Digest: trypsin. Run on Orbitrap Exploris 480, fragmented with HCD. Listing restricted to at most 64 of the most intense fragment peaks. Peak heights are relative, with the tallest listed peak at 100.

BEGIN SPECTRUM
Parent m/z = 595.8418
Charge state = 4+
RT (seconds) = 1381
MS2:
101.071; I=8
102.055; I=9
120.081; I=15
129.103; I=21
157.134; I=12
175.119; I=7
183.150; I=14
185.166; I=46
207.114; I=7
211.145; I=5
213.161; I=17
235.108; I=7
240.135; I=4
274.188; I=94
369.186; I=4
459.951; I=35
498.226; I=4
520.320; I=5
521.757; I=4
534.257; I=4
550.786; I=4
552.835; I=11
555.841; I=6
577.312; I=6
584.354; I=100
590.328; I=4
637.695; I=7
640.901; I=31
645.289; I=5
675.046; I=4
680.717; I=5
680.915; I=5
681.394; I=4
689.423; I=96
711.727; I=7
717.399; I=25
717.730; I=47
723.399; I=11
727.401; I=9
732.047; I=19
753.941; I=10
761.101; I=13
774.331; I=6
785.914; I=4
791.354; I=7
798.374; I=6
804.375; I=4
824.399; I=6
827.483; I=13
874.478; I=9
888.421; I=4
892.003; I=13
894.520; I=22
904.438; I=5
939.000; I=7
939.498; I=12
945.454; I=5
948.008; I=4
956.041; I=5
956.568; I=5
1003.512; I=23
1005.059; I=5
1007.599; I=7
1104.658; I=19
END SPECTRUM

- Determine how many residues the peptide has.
  The peptide has 21 residues.

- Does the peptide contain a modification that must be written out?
  Negative.

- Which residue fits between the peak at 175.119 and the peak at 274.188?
  The peaks are 99.069 apart, matching valine (V) with residue mass 99.068.

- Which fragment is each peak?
  175.119 = y1, 274.188 = y2, 520.320 = y9²⁺, 555.841 = y10²⁺, 584.354 = y11²⁺, 640.901 = y12²⁺, 689.423 = y13²⁺, 459.951 = y13³⁺, 753.941 = y14²⁺, 827.483 = y15²⁺, 892.003 = y16²⁺, 956.041 = y17²⁺, 637.695 = y17³⁺, 680.717 = y18³⁺, 723.399 = y19³⁺, 761.101 = y20³⁺, 213.161 = b2, 727.401 = b6, 874.478 = b7, 1003.512 = b8, 550.786 = b9²⁺, 680.915 = y13-NH3²⁺, 185.166 = a2, 183.150 = internal PL-CO, 211.145 = internal PL, 534.257 = internal EKEF, 101.071 = Imm-Q, 102.055 = Imm-E, 120.081 = Imm-F

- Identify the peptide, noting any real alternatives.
  VLQEKEFEPLGAVRPVKADVR
Est. probability: 99%
Could also be: none

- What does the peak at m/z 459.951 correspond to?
  At m/z 459.951 the ion is y13³⁺, which denotes the last 13 residues (PLGAVRPVKADVR), charge 3+.

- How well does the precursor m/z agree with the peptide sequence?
  Expected m/z 595.8391; deviation +4.5 ppm.

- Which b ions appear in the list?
  b2, b6, b7, b8 and b9.